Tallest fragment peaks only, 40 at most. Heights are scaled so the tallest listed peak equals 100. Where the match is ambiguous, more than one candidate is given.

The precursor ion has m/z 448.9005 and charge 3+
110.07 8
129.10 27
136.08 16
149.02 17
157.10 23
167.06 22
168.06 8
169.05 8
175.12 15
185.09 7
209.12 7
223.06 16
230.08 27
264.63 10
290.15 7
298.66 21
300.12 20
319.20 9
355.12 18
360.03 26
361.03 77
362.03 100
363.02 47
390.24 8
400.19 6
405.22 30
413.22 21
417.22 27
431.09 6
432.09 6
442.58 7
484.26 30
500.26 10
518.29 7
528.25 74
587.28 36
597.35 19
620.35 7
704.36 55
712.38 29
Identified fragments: 129.10 y1-H2O, 264.63 b4^2+, 319.20 y3, 390.24 y4, 400.19 b3, 500.26 a4, 518.29 y5, 528.25 b4, 704.36 y7
Best candidate: DRQQIGEQATAK
Match probability: 0.99
PTMs: none; Molecular formula: C54H93N19O21; Share of listed intensity explained: 23%; Bonds covered: 6 of 11; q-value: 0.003; Taxon: Frankia alni; Measured neutral mass: 1343.680 Da; Residues whose order the peaks leave open: D1-Q3, G6-E7, T10-K12

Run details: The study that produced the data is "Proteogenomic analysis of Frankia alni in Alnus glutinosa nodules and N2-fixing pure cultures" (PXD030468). Sample: Frankia alni. Experimental condition: strain: ACN14a. Enzyme: trypsin. Instrument: Q Exactive HF.